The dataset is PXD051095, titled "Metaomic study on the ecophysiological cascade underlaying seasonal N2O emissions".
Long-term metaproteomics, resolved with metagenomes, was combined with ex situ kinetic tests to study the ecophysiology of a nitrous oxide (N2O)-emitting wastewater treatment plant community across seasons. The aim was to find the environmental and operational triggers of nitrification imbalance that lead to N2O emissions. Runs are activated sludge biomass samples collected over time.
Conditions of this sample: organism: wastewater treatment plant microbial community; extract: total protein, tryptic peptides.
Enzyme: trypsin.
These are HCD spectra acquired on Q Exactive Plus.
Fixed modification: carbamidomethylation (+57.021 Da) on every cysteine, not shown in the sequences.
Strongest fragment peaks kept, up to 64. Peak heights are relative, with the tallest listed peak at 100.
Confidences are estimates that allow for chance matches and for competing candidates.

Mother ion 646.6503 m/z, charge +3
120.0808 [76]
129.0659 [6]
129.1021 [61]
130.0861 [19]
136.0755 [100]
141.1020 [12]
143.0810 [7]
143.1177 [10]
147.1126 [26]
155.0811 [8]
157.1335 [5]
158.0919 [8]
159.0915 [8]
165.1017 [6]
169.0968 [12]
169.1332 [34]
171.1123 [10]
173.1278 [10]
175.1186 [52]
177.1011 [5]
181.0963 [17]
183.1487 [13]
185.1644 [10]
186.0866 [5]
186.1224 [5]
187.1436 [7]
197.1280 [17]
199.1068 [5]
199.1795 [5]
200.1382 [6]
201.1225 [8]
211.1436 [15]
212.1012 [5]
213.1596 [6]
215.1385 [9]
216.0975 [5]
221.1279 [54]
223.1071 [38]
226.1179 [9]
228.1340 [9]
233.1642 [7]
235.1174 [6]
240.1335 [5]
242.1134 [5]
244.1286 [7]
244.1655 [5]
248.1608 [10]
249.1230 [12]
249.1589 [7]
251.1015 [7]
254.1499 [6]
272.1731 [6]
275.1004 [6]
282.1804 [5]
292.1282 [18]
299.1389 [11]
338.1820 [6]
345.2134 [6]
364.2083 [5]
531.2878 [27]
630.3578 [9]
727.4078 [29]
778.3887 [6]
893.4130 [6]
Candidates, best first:
1. TFSTPHGGGGPGSAPVGVAER | fair
Observed mass: 1936.929 Da
What each peak is:
y1	175.1186
y5	531.2878
y6	630.3578
y7	727.4078
y7++	364.2083
b2	249.1230
y1-NH3	158.0919
a2	221.1279
int(GGP)	212.1012
int(GSA)	216.0975
int(GVA)	228.1340
int(PGS)	242.1134
int(PVG)	254.1499
imm. F	120.0808